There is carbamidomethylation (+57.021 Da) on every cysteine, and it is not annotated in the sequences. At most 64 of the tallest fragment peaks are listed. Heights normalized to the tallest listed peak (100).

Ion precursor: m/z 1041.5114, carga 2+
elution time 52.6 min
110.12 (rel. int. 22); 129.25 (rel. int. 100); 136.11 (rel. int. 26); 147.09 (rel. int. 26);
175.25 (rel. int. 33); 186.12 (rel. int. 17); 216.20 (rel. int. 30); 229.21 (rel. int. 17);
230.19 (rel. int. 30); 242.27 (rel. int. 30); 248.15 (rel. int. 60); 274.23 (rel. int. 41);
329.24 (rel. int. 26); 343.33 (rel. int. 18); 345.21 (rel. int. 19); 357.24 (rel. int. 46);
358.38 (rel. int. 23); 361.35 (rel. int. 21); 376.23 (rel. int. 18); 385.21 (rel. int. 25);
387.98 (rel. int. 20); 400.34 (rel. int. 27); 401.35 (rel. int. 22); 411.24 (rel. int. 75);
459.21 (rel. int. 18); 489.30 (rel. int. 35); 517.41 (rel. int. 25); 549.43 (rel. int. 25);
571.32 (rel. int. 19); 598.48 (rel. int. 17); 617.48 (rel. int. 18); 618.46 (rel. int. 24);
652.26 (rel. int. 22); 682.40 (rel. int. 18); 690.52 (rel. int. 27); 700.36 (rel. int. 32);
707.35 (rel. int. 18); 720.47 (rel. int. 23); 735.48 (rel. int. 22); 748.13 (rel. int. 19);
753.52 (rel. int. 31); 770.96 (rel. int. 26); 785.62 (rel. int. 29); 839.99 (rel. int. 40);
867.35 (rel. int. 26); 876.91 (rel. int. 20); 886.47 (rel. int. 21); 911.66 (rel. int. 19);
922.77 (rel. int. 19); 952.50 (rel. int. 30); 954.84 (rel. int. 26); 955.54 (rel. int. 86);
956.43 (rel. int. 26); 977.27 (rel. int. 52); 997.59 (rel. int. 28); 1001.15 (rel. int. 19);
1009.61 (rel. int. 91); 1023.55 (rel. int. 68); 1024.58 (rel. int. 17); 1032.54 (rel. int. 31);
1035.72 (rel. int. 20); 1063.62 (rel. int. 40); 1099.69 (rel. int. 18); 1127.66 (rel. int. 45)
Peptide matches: {"KISVMGHGM(+15.99)GIPSCSIYTK": "75%", "KISVM(+15.99)GHGMGIPSCSIYTK": "20%"}
The site of the modification is ambiguous.
Measured neutral mass: 2081.008 Da
Fragment annotation under the best match: 129.25: y1-H2O | 955.54: y8 | 411.24: y3 | 248.15: y2 | 1127.66: b11 | 753.52: b7 | 1032.54: parent-H2O++ | 242.27: b2 | 230.19: y2-H2O | 997.59: b10-NH3 | 400.34: a4 | 147.09: y1 | 136.11: immonium Y | 329.24: b3 | 956.43: y8 isotope | 735.48: b7-H2O | 110.12: immonium H | 1099.69: a11 | 598.48: b6-H2O

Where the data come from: Species: Salmonella phage SPN3US. Recorded for this sample: material: cells; medium: M9CA medium with glucose. Digest: trypsin. The instrument in this experiment was Orbitrap Fusion Lumos. Fragment tolerance: 0.5 m/z.